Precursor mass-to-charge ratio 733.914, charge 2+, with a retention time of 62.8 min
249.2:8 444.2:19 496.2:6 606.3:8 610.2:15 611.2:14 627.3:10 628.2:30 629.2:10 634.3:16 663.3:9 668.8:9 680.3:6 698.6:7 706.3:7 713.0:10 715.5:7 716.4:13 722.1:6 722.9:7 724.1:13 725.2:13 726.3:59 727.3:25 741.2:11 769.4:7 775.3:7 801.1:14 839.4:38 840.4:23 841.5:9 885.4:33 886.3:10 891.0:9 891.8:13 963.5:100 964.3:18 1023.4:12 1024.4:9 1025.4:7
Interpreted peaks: 444.2 is y4, 726.3 is y7 +PNA, 839.4 is y8 +I, 627.3 is y12++, 628.2 is b6, 741.2 is b7 +I, 1023.4 is b10 +PNA, 610.2 is b6-H2O, 727.3 is y7 iso1, 840.4 is y8 iso1, 1024.4 is b10 iso1
Proposed sequence: NVLDSVIPNAPSLK
Posterior probability: 90%
Could also be: none
Modified residues: none; Formula: C65H111N17O21; Explained intensity: 39%; Bonds covered: 4 of 13; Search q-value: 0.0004; Stretches of unproven order: N1-V2, L3-V6, P8-A10, P11-K14

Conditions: Cleavage enzyme: trypsin. Fragmentation: CID. The fragment scans are low resolution (about ±0.5 m/z).